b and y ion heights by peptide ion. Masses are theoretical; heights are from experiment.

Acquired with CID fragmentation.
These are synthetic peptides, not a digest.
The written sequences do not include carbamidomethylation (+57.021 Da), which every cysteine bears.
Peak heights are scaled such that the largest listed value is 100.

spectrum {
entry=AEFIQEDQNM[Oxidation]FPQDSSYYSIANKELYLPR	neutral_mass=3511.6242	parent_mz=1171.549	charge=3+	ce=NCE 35
| mz | Intensity % | Ion |
| ----- | ----- | ----- |
| 348.155 | 1 | b3 |
| 385.256 | 1 | y3 |
| 461.239 | 2 | b4 |
| 548.319 | 2 | y4 |
| 552.314 | 2 | y9 2+ |
| 589.298 | 3 | b5 |
| 652.372 | 4 | y11 2+ |
| 661.403 | 3 | y5 |
| 718.341 | 4 | b6 |
| 733.904 | 4 | y12 2+ |
| 790.446 | 3 | y6 |
| 815.435 | 4 | y13 2+ |
| 833.368 | 3 | b7 |
| 858.951 | 3 | y14 2+ |
| 902.467 | 11 | y15 2+ |
| 918.541 | 1 | y7 |
| 959.981 | 9 | y16 2+ |
| 961.426 | 5 | b8 |
| 1024.010 | 2 | y17 2+ |
| 1032.584 | 3 | y8 |
| 1072.537 | 100 | y18 2+ |
| 1075.469 | 4 | b9 |
| 1103.621 | 6 | y9 |
| 1146.071 | 39 | y19 2+ |
| 1219.589 | 18 | y20 2+ |
| 1222.505 | 6 | b10 |
| 1276.610 | 26 | y21 2+ |
| 1303.737 | 2 | y11 |
| 1340.639 | 10 | y22 2+ |
| 1369.573 | 11 | b11 |
| 1398.153 | 33 | y23 2+ |
| 1462.674 | 29 | y24 2+ |
| 1483.163 | 2 | b25 2+ |
| 1526.703 | 16 | y25 2+ |
| 1564.695 | 3 | b26 2+ |
| 1621.237 | 4 | b27 2+ |
| 1656.780 | 1 | y27 2+ |
| 1709.711 | 1 | b14 |
| 1803.928 | 2 | y15 |
}

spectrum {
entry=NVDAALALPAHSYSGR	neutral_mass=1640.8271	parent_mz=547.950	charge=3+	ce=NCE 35
| mz | Intensity % | Ion |
| ----- | ----- | ----- |
| 214.119 | 9 | b2 |
| 329.146 | 2 | b3 |
| 400.183 | 4 | b4 |
| 437.712 | 18 | y8 2+ |
| 471.220 | 5 | b5 |
| 494.254 | 24 | y9 2+ |
| 529.773 | 22 | y10 2+ |
| 584.304 | 5 | b6 |
| 586.315 | 16 | y11 2+ |
| 621.833 | 14 | y12 2+ |
| 655.341 | 5 | b7 |
| 657.352 | 16 | y13 2+ |
| 706.327 | 3 | y6 |
| 714.865 | 100 | y14 2+ |
| 764.399 | 2 | y15 2+ |
| 768.425 | 5 | b8 |
| 874.417 | 2 | y8 |
}

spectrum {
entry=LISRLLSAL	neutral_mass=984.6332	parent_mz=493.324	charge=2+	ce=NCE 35
| mz | Intensity % | Ion |
| ----- | ----- | ----- |
| 203.139 | 10 | y2 |
| 227.175 | 17 | b2 |
| 290.171 | 29 | y3 |
| 314.207 | 2 | b3 |
| 348.742 | 2 | b6 2+ |
| 380.240 | 2 | y7 2+ |
| 392.258 | 3 | b7 2+ |
| 403.255 | 38 | y4 |
| 427.777 | 35 | b8 2+ |
| 436.782 | 5 | y8 2+ |
| 470.309 | 14 | b4 |
| 516.339 | 3 | y5 |
| 583.393 | 10 | b5 |
| 672.440 | 2 | y6 |
| 696.477 | 100 | b6 |
| 759.472 | 80 | y7 |
| 783.509 | 24 | b7 |
| 854.546 | 35 | b8 |
| 872.556 | 3 | y8 |
}

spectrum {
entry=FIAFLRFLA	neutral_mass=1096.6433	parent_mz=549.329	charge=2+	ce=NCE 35
| mz | Intensity % | Ion |
| ----- | ----- | ----- |
| 203.139 | 4 | y2 |
| 261.160 | 20 | b2 |
| 332.197 | 7 | b3 |
| 350.207 | 4 | y3 |
| 374.729 | 2 | b6 2+ |
| 383.734 | 3 | y6 2+ |
| 448.263 | 21 | b7 2+ |
| 475.795 | 2 | y8 2+ |
| 479.265 | 4 | b4 |
| 504.805 | 100 | b8 2+ |
| 506.309 | 21 | y4 |
| 592.349 | 7 | b5 |
| 619.393 | 15 | y5 |
| 748.450 | 5 | b6 |
| 766.461 | 12 | y6 |
| 837.498 | 57 | y7 |
| 895.519 | 12 | b7 |
| 1008.603 | 5 | b8 |
}

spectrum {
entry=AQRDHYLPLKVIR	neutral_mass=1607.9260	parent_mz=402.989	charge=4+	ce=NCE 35
| mz | Intensity % | Ion |
| ----- | ----- | ----- |
| 175.119 | 8 | y1 |
| 194.139 | 8 | y3 2+ |
| 236.119 | 1 | b4 2+ |
| 258.187 | 4 | y4 2+ |
| 288.203 | 30 | y2 |
| 295.484 | 10 | b7 3+ |
| 304.649 | 15 | b5 2+ |
| 334.555 | 4 | y8 3+ |
| 356.204 | 3 | b3 |
| 363.255 | 33 | y6 2+ |
| 365.530 | 4 | b9 3+ |
| 380.241 | 34 | y9 3+ |
| 386.180 | 16 | b6 2+ |
| 387.271 | 100 | y3 |
| 418.584 | 3 | y10 3+ |
| 419.797 | 15 | y7 2+ |
| 441.251 | 8 | b11 3+ |
| 442.722 | 34 | b7 2+ |
| 470.617 | 23 | y11 3+ |
| 471.231 | 11 | b4 |
| 478.945 | 3 | b12 3+ |
| 491.249 | 44 | b8 2+ |
| 501.329 | 23 | y8 2+ |
| 513.304 | 15 | y12 3+ |
| 515.366 | 18 | y4 |
| 547.791 | 27 | b9 2+ |
| 569.858 | 5 | y9 2+ |
| 608.290 | 4 | b5 |
| 611.838 | 5 | b10 2+ |
| 628.450 | 3 | y5 |
| 725.503 | 8 | y6 |
| 771.353 | 3 | b6 |
| 884.437 | 11 | b7 |
}